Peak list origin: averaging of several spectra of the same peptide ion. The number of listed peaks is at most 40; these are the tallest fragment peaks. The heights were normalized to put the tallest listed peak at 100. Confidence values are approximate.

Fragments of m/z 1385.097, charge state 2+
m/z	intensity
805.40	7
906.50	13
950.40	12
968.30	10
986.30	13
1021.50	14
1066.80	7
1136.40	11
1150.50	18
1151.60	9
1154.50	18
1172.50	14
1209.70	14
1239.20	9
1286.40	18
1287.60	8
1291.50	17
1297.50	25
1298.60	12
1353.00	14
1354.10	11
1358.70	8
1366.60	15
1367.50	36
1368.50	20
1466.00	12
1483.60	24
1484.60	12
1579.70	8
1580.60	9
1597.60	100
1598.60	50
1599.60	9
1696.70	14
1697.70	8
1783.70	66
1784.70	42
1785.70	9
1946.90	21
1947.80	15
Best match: STYLGDWYSVNWM[Oxidation]EDSDVEDLTK
Confidence: 99%
Other possibilities: nothing close
Modified residues: oxidation on M13 | Formula: C122H173N27O45S | Matched intensity: 78% | Backbone bonds with an ion: 12 of 22 | Residues whose order the peaks leave open: S1-T2, L4-D6, S16-K23
Labelled peaks: b(7)-H2O = 805.40; y(8) = 906.50; b(8)-H2O = 968.30; b(8) = 986.30; y(9) = 1021.50; y(17)(2+) = 1066.80; y(10) = 1150.50; y(10) isotope = 1151.60; b(10)-H2O = 1154.50; b(10) = 1172.50; y(20)(2+) = 1209.70; b(11) = 1286.40; b(11) isotope = 1287.60; y(21)(2+) = 1291.50; y(11) = 1297.50; y(11) isotope = 1298.60; y(12) = 1483.60; y(12) isotope = 1484.60; y(13)-H2O = 1579.70; y(13)-NH3 = 1580.60; y(13) = 1597.60; y(13) isotope = 1598.60; y(14) = 1696.70; y(14) isotope = 1697.70; y(15) = 1783.70; y(15) isotope = 1784.70; y(16) = 1946.90; y(16) isotope = 1947.80

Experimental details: Origin (species): Rattus norvegicus. Ions fragmented via CID. MS2 resolution: low (0.5 m/z tolerance).